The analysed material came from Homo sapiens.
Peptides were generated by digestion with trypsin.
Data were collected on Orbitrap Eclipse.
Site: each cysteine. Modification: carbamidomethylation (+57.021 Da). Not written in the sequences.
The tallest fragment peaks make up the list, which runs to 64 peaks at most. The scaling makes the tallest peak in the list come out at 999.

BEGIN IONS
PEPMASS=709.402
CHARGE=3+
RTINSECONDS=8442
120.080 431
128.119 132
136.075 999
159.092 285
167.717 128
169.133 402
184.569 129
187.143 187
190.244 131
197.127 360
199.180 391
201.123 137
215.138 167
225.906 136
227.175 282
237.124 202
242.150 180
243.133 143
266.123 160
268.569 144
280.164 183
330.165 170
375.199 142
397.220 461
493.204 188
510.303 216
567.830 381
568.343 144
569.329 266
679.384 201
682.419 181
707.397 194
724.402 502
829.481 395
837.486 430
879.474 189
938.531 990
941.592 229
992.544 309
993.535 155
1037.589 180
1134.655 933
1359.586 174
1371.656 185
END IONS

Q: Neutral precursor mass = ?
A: 2125.184 Da, i.e. (m/z − 1.00728) × 3.

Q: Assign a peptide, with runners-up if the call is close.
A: {"IIVENLFYPVTLDVLHQI": 0.99}

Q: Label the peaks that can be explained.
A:
Y immonium	136.075
y8	938.531
y10	1134.655
y6	724.402
y3	397.220
F immonium	120.080
y7	837.486
int(PV-CO)	169.133
b7	829.481
a2	199.180
y10++	567.830
int(PV)	197.127
b8	992.544
b2	227.175
b5	569.329
y4	510.303
int(TL-CO)	187.143
b6	682.419
y2-H2O	242.150
y9	1037.589
int(TLD)	330.165
int(TL)	215.138
int(HQ)	266.123
y2-NH3	243.133
int(VT)	201.123

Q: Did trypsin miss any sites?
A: Missed sites: 0.

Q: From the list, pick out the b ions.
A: b2, b5, b6, b7 and b8.